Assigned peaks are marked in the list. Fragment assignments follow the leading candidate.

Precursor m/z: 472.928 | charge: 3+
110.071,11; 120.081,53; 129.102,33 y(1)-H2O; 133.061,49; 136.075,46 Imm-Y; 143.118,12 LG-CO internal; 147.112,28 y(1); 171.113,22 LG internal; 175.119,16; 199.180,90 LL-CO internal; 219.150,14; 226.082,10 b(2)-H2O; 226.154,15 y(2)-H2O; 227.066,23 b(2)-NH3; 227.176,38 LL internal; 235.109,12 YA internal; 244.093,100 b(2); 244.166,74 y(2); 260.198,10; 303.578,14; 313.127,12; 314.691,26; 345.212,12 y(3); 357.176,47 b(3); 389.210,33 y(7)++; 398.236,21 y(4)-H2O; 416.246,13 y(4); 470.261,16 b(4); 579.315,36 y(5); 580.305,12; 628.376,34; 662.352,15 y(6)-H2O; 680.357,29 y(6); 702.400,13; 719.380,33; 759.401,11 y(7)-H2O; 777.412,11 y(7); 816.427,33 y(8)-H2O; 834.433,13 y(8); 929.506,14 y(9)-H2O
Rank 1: DQLLLGPTYATPK (prob. 99%)
PTMs: none
Calculated monoisotopic mass: 1415.7660 Da
Intensity explained: 73%
Bonds covered: 11 of 12
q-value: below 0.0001
Measured neutral mass: 1415.762 Da

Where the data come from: Organism of origin: Bos taurus. The sample: strain: German Holstein; material: kidney cortex and medulla; medium: total mixed ration, 15% crude protein. Cleavage enzyme: trypsin. The instrument was Q Exactive HF.